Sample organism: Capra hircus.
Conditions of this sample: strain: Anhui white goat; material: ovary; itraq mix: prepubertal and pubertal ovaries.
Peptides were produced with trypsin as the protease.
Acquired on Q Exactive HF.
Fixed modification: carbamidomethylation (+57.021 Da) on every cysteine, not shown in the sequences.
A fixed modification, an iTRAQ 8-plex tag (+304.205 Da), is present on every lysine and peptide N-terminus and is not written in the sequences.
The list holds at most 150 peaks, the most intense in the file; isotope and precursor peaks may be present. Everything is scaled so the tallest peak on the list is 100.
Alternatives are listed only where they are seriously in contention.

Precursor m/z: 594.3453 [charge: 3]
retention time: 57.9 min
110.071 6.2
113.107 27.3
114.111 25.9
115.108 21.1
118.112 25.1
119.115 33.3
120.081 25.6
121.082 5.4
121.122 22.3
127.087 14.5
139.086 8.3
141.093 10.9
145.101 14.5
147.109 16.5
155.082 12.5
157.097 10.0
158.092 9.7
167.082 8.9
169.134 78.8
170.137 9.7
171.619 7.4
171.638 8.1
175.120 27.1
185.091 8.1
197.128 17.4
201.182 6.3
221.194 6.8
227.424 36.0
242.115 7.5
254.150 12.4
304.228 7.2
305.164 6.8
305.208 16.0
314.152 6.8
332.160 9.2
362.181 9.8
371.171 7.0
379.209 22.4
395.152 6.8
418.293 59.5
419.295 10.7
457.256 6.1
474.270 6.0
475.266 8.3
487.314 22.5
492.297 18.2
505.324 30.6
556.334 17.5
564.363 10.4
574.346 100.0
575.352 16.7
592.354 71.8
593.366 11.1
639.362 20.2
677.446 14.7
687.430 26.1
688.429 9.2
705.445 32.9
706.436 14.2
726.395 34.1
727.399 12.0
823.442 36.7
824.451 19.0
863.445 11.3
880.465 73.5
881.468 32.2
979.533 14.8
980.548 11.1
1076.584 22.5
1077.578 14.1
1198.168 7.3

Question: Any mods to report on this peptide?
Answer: None to report.

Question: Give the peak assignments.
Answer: 113.11 = reporter ion, 114.11 = reporter ion, 115.11 = reporter ion, 118.11 = reporter ion, 119.12 = reporter ion, 121.12 = reporter ion, 127.09 = int. GP-CO, 155.08 = int. GP, 157.10 = int. VG, 158.09 = y1-NH3, 167.08 = int. PS-H2O, 169.13 = int. PV-CO, 170.14 = int. PV-CO isotope, 175.12 = y1, 185.09 = int. PS, 197.13 = int. PV, 242.12 = int. GPS, 254.15 = int. PVG, 305.16 = y2-NH3, 332.16 = int. PSF, 362.18 = y3-NH3, 379.21 = y3, 418.29 = b1, 419.30 = b1 isotope, 475.27 = y4-NH3, 487.31 = b2-H2O, 492.30 = y4, 505.32 = b2, 564.36 = a3, 574.35 = b3-H2O, 575.35 = b3-H2O isotope, 592.35 = b3, 639.36 = y5, 677.45 = a4, 687.43 = b4-H2O, 688.43 = b4-H2O isotope, 705.45 = b4, 726.40 = y6, 727.40 = y6 isotope, 823.44 = y7, 824.45 = y7 isotope, 863.45 = y8-NH3, 880.47 = y8, 881.47 = y8 isotope, 979.53 = y9, 1076.58 = y10, 1077.58 = y10 isotope

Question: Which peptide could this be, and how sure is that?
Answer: LSSLPVGPSFLGFR (0.99)

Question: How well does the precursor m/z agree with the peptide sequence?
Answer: -2.8 ppm, based on a calculated m/z of 594.3469.

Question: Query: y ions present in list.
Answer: y1, y3, y4, y5, y6, y7, y8, y9 and y10.

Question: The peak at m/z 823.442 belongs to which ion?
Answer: mz=823.442; ion=y7; description=the last 7 residues (PSFLGFR), charge 1+